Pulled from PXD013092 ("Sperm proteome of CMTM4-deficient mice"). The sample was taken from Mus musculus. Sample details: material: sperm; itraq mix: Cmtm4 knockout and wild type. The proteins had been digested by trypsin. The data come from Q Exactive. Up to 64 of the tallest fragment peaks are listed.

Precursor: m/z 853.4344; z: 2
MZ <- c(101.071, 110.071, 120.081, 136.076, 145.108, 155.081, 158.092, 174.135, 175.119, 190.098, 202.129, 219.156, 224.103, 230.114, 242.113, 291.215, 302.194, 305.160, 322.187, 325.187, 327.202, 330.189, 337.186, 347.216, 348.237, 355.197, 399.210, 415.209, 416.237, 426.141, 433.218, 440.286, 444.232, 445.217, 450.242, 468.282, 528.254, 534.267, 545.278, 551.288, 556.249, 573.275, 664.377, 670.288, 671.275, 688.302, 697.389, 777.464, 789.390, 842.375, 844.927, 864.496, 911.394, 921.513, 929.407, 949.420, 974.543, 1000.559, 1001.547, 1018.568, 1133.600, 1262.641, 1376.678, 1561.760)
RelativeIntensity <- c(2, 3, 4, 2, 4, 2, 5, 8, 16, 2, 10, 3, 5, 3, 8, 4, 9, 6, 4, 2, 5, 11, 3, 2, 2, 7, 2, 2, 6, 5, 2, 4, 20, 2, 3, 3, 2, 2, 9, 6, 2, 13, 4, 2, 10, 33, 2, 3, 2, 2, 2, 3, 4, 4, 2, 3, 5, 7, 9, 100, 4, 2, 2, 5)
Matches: {"(itraq4)-GQNEDPGSLLTQFR": 0.99}
Modified residues: an iTRAQ 4-plex tag on the N-terminus
Formula: C70[13C]3H116N21[15N]O25
Bonds covered: 13 of 13
Protein match: Amino acid transporter heavy chain SLC3A2 (Slc3a2, P10852)
Position in protein: 404-417
Matched peaks: 175.119 is y1; 322.187 is y2; 450.242 is y3; 551.288 is y4; 664.377 is y5; 777.464 is y6; 864.496 is y7; 921.513 is y8; 1018.568 is y9; 1133.600 is y10; 1262.641 is y11; 1376.678 is y12; 202.129 is b1; 330.189 is b2; 444.232 is b3; 573.275 is b4; 688.302 is b5; 842.375 is b7; 929.407 is b8; 158.092 is y1-NH3; 305.160 is y2-NH3; 433.218 is y3-NH3; 534.267 is y4-NH3; 1000.559 is y9-H2O; 1001.547 is y9-NH3; 556.249 is b4-NH3; 670.288 is b5-H2O; 671.275 is b5-NH3; 911.394 is b8-H2O; 174.135 is a1; 302.194 is a2; 416.237 is a3; 545.278 is a4; 844.927 is precursor-NH3 2+; 155.081 is int. PG; 224.103 is int. PGS-H2O; 230.114 is int. TQ; 242.113 is int. PGS; 355.197 is int. PGSL; 468.282 is int. PGSLL; 101.071 is Imm-Q; 120.081 is Imm-F; 145.108 is whole tag